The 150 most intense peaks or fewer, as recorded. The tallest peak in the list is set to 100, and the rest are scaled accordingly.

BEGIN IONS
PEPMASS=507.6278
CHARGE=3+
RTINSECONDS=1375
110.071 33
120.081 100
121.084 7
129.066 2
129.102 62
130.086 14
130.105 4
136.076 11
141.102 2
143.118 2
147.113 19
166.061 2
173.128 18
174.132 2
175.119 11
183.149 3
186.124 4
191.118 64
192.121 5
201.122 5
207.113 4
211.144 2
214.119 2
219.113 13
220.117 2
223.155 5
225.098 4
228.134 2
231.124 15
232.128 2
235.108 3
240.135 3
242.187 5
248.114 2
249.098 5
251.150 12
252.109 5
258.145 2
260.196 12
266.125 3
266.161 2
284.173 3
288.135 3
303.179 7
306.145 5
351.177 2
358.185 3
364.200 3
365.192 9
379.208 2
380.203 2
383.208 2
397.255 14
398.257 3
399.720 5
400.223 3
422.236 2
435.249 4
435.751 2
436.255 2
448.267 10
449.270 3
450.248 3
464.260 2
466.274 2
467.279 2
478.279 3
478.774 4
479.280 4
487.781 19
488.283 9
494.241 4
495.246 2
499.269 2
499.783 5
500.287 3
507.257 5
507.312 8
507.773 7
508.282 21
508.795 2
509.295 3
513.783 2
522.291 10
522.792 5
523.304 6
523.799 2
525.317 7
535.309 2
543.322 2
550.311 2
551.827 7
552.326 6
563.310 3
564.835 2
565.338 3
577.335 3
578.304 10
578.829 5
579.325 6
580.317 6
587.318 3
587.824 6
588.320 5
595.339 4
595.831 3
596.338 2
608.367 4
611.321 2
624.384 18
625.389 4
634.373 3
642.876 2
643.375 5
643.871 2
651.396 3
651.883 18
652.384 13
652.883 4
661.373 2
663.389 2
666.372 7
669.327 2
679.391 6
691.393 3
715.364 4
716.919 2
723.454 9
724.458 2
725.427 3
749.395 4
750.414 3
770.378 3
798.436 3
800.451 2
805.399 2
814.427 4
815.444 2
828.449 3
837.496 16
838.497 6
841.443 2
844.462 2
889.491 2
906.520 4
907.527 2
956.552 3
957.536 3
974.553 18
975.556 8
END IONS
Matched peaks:
147.113,y(1)
260.196,y(2)
397.255,y(3)
525.317,y(4)
624.384,y(5)
723.454,y(6)
837.496,y(7)
974.553,y(8)
487.781,y(8)^2
551.827,y(9)^2
608.367,y(10)^2
651.883,y(11)^2
725.427,y(12)^2
219.113,b(2)
306.145,b(3)
798.436,b(7)
399.720,b(7)^2
129.102,y(1)-H2O
130.086,y(1)-NH3
242.187,y(2)-H2O
957.536,y(8)-NH3
543.322,y(9)-NH3^2
642.876,y(11)-H2O^2
643.375,y(11)-NH3^2
288.135,b(3)-H2O
666.372,b(6)-H2O
191.118,a(2)
173.128,int(SL-CO)
186.124,int(NV-CO)
201.122,int(SL)
207.113,int(FS-CO)
214.119,int(NV)
223.155,int(HL-CO)
228.134,int(VQ)
235.108,int(FS)
251.150,int(HL)
252.109,int(HN)
266.125,int(QH)
266.161,int(KH)
351.177,int(HNV)
365.192,int(VQH)
379.208,int(QHL)
380.203,int(KHN)
450.248,int(HNVV)
464.260,int(VVQH)
466.274,int(SLKH)
478.279,int(VQHL)
110.071,imm H
120.081,imm F
121.084,imm F 13C
130.105,y(1)-H2O 13C
174.132,int(SL-CO) 13C
192.121,a(2) 13C
220.117,b(2) 13C
398.257,y(3) 13C
400.223,b(7)^2 13C
488.283,y(8)^2 13C
552.326,y(9)^2 13C
625.389,y(5) 13C
643.871,y(11)-NH3^2 13C
652.384,y(11)^2 13C
652.883,y(11)^2 13C2
724.458,y(6) 13C
838.497,y(7) 13C
975.556,y(8) 13C
First choice: AFSLKHNVVQHLK - secure
Monoisotopic mass: 1519.8623 Da | Share of listed intensity explained: 66% | Backbone bonds with an ion: 12 of 12 | Measured neutral mass: 1519.862 Da | Order taken from the database: none

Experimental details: Sample details: run type: standard. MS/MS fragmentation: HCD. The peptides are synthetic standards.